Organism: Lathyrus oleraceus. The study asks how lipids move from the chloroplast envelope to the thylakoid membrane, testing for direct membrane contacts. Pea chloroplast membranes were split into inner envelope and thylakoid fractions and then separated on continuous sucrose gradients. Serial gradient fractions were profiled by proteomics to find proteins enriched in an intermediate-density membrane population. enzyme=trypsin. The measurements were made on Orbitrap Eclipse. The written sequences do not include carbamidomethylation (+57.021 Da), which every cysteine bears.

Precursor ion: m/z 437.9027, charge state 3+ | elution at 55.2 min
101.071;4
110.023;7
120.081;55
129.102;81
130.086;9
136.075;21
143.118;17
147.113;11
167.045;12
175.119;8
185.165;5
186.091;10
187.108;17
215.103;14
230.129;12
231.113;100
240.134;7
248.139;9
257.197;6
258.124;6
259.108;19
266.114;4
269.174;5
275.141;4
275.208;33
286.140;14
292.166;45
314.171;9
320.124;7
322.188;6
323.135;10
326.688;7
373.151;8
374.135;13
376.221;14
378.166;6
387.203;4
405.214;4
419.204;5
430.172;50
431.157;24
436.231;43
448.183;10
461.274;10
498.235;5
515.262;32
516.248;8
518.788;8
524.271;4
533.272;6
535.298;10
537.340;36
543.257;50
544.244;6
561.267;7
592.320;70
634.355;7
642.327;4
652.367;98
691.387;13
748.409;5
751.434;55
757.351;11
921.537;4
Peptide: QFDGLVDVYKK, confident
PTMs: none
Monoisotopic mass: 1310.6871 Da
Precursor error: -0.6 ppm
Share of listed intensity explained: 72%
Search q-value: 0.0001
Neutral mass: 1310.686 Da
Assigned peaks:
mz,ion
101.071,a1
120.081,imm. F
129.102,y1-H2O
130.086,y1-NH3
136.075,imm. Y
147.113,y1
187.108,VD-CO internal
215.103,VD internal
248.139,a2
257.197,y2-H2O
258.124,b2-H2O
259.108,b2-NH3
269.174,y4²⁺
275.208,y2
286.140,DGL internal
292.166,YK internal
314.171,VDV internal
320.124,FDG internal
326.688,y5²⁺
373.151,b3-H2O
374.135,b3-NH3
376.221,y6²⁺
378.166,DVY internal
430.172,b4-H2O
431.157,b4-NH3
448.183,b4
461.274,y8²⁺
518.788,y9²⁺
533.272,a5
537.340,y4
543.257,b5-H2O
544.244,b5-NH3
561.267,b5
592.320,y10²⁺
634.355,y5-H2O
642.327,b6-H2O
652.367,y5
751.434,y6
757.351,b7-H2O
921.537,y8